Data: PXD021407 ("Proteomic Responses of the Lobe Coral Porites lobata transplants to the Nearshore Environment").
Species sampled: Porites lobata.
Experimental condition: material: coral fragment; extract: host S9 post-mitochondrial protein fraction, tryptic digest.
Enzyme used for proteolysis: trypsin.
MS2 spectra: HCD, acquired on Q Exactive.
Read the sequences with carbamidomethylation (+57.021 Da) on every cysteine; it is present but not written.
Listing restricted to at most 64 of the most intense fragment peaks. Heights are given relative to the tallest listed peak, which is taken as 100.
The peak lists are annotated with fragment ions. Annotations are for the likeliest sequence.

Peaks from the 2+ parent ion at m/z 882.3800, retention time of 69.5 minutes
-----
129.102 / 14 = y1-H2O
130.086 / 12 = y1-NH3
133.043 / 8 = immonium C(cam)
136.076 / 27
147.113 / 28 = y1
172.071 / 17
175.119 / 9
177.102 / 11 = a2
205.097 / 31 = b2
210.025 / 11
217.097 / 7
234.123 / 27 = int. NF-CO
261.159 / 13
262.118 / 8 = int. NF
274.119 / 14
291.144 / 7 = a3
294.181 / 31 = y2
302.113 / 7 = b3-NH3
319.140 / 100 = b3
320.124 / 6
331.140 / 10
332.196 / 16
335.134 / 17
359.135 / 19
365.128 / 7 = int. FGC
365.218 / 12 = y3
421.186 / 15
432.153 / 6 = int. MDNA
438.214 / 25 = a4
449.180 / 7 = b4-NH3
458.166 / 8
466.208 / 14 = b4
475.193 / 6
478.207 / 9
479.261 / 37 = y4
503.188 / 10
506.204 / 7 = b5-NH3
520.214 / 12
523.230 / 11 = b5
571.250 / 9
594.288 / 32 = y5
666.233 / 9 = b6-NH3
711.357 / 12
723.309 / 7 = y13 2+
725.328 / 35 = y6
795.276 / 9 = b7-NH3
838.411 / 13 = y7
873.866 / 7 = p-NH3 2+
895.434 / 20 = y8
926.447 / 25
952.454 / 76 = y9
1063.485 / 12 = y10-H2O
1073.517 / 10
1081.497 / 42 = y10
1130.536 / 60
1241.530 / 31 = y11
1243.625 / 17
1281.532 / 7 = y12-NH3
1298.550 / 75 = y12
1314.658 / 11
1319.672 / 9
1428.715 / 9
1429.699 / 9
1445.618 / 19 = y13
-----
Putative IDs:
1) FGNFGCEGGLMDNAFK - very strong
PTMs: only the fixed ones | Matched intensity: 67% | Bond coverage: 14 of 15 | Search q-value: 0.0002 | Organism: Porites lobata | Measured neutral mass: 1762.745 Da | Order not shown by the fragments: F1-G2
Probably co-isolated: NGYNALGFSQGGQFFR, charge 2, m/z 881.92; its peaks: b2 172.071, y1 175.119, b3 335.134, b5 520.214, y6 711.357, y8 926.447, y9 1073.517, y10 1130.536, y11 1243.625, y12 1314.658